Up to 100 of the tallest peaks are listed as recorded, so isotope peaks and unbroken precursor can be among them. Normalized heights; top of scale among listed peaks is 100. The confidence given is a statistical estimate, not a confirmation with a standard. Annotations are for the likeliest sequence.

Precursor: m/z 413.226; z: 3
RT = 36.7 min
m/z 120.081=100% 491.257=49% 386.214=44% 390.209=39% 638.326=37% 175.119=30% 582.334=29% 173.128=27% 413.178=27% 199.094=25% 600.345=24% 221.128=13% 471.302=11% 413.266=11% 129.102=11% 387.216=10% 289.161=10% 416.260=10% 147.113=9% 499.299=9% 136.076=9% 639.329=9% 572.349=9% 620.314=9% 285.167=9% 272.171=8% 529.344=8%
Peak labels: y1 +R (175.12), y2 +N (289.16), y3 +T (390.21), y4 +T (491.26), y5 +F (638.33), b2 +RQ (285.17), b3 +T (386.21), b4 +L (499.30), b5 +T (600.35), y5-H2O (620.31), b5-H2O (582.33), a4 (471.30), a5 (572.35), immonium F (120.08), b3+i (387.22), y5+i (639.33)
Candidates:
1. RQTLTFTTNR - 99%
PTMs: none
Chemical formula: C52H88N18O17
Monoisotopic mass: 1236.6575 Da

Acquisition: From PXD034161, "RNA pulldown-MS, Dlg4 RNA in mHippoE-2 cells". Sample species: Mus musculus. Sample conditions: strain: mHippoE-2; material: hippocampal cell line lysate; extract: RNA pulldown, streptavidin-agarose, biotin elution. The peptides result from digestion with trypsin. Acquired on Q Exactive HF.